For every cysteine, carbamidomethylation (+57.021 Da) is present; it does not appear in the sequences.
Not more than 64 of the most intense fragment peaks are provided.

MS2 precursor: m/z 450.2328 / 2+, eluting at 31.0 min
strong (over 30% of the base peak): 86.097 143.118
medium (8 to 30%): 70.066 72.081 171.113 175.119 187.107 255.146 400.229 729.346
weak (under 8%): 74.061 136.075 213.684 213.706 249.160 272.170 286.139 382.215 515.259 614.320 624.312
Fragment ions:
175.119 y1 +R
272.170 y2 +P
400.229 y3 +Q
515.259 y4 +D
614.320 y5 +V
729.346 y6 +D
171.113 b2 +GL
286.139 b3 +D
255.146 y2-NH3
382.215 y3-H2O
143.118 a2
70.066 P immonium
72.081 V immonium
86.097 L/I immonium
Peptide: GLDVDQPR (99%)
Modified residues: none; Theoretical neutral mass: 898.4508 Da; Explained intensity: 87%; Bonds covered: 6 of 7; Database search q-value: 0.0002; Stretches of unproven order: G1-L2

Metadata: Taxonomy: Microbacterium sp. LEw-1055. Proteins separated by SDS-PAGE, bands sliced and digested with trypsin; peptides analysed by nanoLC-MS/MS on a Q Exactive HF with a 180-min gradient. Conditions of this sample: strain: Viu22. Cleavage enzyme: trypsin. Mass spectrometer used: Q Exactive HF.